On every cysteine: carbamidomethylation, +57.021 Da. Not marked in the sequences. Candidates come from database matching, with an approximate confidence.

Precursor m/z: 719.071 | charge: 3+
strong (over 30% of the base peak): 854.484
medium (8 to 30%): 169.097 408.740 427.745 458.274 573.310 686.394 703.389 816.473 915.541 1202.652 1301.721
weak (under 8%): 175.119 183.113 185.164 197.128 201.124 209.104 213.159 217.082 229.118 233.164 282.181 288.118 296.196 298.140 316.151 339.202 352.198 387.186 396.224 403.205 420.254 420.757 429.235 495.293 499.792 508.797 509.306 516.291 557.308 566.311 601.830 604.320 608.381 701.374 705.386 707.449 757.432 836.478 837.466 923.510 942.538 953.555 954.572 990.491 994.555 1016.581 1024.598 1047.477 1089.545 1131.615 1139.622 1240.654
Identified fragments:
- 175.119: y1
- 403.205: y4
- 516.291: y5
- 573.310: y6
- 686.394: y7
- 757.432: y8
- 854.484: y9
- 427.745: y9^2
- 953.555: y10
- 1024.598: y11
- 1139.622: y12
- 1240.654: y13
- 209.104: b2
- 604.320: b6
- 703.389: b7
- 352.198: b7^2
- 816.473: b8
- 408.740: b8^2
- 915.541: b9
- 458.274: b9^2
- 1016.581: b10
- 508.797: b10^2
- 1131.615: b11
- 566.311: b11^2
- 1202.652: b12
- 601.830: b12^2
- 1301.721: b13
- 499.792: b10-H2O^2
- 557.308: b11-H2O^2
- 169.097: internal PA
- 183.113: internal VT-H2O
- 185.164: internal LV-CO
- 197.128: internal VP
- 201.124: internal VT
- 213.159: internal LV
- 217.082: internal TD
- 282.181: internal PAL
- 288.118: internal TDA
- 298.140: internal VTD-H2O
- 316.151: internal VTD
- 339.202: internal AVPA
- 387.186: internal VTDA
- 396.224: internal PQGL
- 429.235: internal LVTD
- 495.293: internal PQGLV
- 509.306: internal PALGLG
- 608.381: internal PQGLVL
First choice: AHPQGLVLVTDAVPALGLGNGR 99%
PTMs: none | Chemical formula: C95H159N29O28 | Calculated mass: 2154.1909 Da | Bonds covered: 15 of 21 | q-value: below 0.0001 | Source protein: N-acetylglucosamine-6-phosphate deacetylase (Amdhd2, Q8JZV7) | Precursor neutral mass: 2154.191 Da

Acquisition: In terms of species, the sample is from Mus musculus. Sample details: strain: C57BL/6; material: jejunum enterocytes. The sample was digested using trypsin. Fragmentation used: HCD.